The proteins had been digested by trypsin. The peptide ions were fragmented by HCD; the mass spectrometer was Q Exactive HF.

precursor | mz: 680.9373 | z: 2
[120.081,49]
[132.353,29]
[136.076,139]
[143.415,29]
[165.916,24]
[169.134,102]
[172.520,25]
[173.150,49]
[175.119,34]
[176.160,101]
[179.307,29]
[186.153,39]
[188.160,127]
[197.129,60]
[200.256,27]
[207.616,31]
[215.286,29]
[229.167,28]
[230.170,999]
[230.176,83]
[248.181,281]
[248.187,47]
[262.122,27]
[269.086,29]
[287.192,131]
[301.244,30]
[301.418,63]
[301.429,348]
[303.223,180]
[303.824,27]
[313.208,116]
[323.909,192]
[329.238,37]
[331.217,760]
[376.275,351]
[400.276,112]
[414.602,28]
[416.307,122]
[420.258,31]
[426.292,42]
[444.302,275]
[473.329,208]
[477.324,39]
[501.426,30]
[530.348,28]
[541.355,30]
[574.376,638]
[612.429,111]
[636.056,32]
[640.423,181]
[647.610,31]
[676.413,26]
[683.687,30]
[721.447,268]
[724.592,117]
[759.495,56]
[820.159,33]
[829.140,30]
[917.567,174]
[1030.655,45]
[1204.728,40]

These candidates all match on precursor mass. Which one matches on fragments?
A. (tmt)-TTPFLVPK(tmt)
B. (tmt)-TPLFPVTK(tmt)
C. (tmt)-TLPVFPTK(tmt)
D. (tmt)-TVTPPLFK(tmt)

C

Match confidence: 99%
Peak labels:
376.275	y1
477.324	y2
574.376	y3
721.447	y4
917.567	y6
1030.655	y7
331.217	b1
444.302	b2
541.355	b3
640.423	b4
426.292	b2-H2O
303.223	a1
416.307	a2
612.429	a4
169.134	int(PV-CO)
197.129	int(PV)
120.081	imm(F)
230.170	cleaved tag